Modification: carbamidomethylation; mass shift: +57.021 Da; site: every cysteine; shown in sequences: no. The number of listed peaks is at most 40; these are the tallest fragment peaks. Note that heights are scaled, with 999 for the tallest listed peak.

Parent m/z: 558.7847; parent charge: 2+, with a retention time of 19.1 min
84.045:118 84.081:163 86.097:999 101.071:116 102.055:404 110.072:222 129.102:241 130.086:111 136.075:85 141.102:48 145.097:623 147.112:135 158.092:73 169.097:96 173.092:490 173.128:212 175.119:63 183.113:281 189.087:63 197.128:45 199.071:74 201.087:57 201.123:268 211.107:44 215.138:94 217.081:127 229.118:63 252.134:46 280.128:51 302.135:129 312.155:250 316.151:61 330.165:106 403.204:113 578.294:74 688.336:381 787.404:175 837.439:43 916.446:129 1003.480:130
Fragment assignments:
immonium E-H2O: 84.05
immonium L/I: 86.10
immonium E: 102.06
y1-NH3: 158.09
a2: 173.13
y1: 175.12
b2-H2O: 183.11
int. SE-CO: 189.09
int. SE-H2O: 199.07
b2: 201.12
int. EV-H2O: 211.11
int. SE: 217.08
int. EV: 229.12
b3-H2O: 312.16
int. SEV: 316.15
b3: 330.17
y3: 403.20
y6: 688.34
y7: 787.40
y8: 916.45
y9: 1003.48
Sequences that fit:
* LSEVEGVNNR	99%
Calculated mass: 1115.5571 Da; Precursor mass error: -2.0 ppm; Bonds covered: 6 of 9; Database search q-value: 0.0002; Protein match: Bifunctional protein GlmU (glmU, P0ACC8); Measured neutral mass: 1115.555 Da; Order taken from the database: E5-V7

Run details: Organism(s): Escherichia coli. Sample details: run type: fraction series; material: cells; pool: peptides of all growth temperatures (37°C and 42°C); extract: high pH reversed-phase peptide fraction. Digestion: trypsin. Instrument: Q Exactive.